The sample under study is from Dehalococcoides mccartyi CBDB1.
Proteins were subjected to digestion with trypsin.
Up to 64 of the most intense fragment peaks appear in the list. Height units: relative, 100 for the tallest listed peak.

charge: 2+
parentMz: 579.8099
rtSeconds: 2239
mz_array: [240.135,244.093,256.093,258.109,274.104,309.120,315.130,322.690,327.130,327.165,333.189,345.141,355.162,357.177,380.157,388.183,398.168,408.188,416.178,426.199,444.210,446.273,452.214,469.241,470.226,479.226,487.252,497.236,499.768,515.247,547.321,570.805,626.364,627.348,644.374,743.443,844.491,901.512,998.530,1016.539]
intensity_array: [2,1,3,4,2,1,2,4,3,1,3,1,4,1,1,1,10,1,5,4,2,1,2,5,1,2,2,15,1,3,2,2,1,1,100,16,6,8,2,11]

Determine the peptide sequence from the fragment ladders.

The neutral mass calculated from the precursor m/z 579.8099 and charge 2+ is 1157.605 Da.

Series: y; read from: C-terminus; start: water plus a proton (19.018):
y ion 333.189: +314.171 = a gap that could be K + W
y ion 446.273: +113.084 = L/I
y ion 547.321: +101.048 = T
y ion 644.374: +97.053 = P
y ion 743.443: +99.069 = V
y ion 844.491: +101.048 = T
y ion 901.512: +57.021 = G
y ion 1016.539: +115.027 = D
From the last y ion to the intact peptide (MH+): 142.07 = tentatively A + A

Reading the b ions from the N-terminus, with a proton (1.007) as the start:
b ion 258.109: +257.102 = a gap that could be A + W, or C(+57.02) + P, or E + Q
b ion 315.130: +57.021 = G
b ion 416.178: +101.048 = T
b ion 515.247: +99.069 = V

What the steps support is <gap 142.07>DGTVPTL<gap 314.171>; they leave the rest open. L stands for leucine or isoleucine, which have the same mass.

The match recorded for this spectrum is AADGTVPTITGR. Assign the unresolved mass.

The gap of 142.07 is AA, calculated 142.074.
The gap of 314.171 is TGR, calculated 314.170.
Whole peptide: calculated 1157.604 Da, measured 1157.605.

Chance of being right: 99%
Fragment annotation: 244.093 (int. ADG), 256.093 (int. DGT-H2O), 258.109 (b3+), 274.104 (int. DGT), 315.130 (b4+), 322.690 (y6++), 333.189 (y3+), 345.141 (int. ADGT), 388.183 (a5+), 398.168 (b5-H2O+), 416.178 (b5+), 446.273 (y4+), 487.252 (a6+), 497.236 (b6-H2O+), 499.768 (y10-H2O++), 515.247 (b6+), 547.321 (y5+), 570.805 (prec-H2O++), 626.364 (y6-H2O+), 627.348 (y6-NH3+), 644.374 (y6+), 743.443 (y7+), 844.491 (y8+), 901.512 (y9+), 998.530 (y10-H2O+), 1016.539 (y10+)